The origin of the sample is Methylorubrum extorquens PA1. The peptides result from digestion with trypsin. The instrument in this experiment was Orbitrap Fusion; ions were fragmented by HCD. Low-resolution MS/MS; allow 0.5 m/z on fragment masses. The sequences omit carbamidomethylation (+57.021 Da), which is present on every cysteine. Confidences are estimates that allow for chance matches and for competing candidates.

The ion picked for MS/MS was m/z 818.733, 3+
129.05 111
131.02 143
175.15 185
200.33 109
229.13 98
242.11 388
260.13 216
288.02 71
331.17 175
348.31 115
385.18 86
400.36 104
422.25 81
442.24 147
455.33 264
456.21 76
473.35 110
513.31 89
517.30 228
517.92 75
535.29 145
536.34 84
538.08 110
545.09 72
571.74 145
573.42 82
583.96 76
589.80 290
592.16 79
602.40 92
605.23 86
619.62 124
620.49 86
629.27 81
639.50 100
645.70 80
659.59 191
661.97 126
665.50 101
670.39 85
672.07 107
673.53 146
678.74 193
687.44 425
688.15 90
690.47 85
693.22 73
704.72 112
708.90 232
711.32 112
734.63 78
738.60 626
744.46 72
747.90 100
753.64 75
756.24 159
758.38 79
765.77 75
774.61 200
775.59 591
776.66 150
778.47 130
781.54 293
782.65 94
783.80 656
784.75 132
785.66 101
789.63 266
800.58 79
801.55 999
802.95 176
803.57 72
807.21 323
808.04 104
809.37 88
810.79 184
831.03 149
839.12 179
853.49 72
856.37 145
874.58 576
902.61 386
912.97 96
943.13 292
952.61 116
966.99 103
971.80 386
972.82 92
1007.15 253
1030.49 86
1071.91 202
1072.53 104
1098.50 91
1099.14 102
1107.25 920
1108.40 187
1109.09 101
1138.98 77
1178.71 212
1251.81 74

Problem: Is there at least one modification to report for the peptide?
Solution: No, nothing to report.

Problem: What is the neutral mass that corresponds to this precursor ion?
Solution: From (m/z − 1.00728) × 3 we get 2453.177 Da.

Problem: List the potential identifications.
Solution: LQAEAGHAVGLVCDASTGGERAER (high)

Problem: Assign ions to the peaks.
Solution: 175.15 is y1 | 242.11 is b2 | 442.24 is b4 | 513.31 is b5 | 711.32 is b14++ | 738.60 is y22+++ | 778.47 is b8 | 789.63 is y15++ | 839.12 is y16++ | 874.58 is y17++ | 943.13 is y18++ | 971.80 is y19++ | 1007.15 is y20++ | 1030.49 is b11-NH3 | 1107.25 is y22++

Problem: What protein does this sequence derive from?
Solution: Glycosyltransferase family 4 protein (KEC54_10495, A0AAX3WN54), residues 59 to 82; number of other genes with the same peptide: 2.

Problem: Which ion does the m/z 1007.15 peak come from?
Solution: That peak, m/z 1007.15, is y20++: the last 20 residues (AGHAVGLVCDASTGGERAER), charge 2+.

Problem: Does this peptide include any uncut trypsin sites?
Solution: 1 missed: after R21.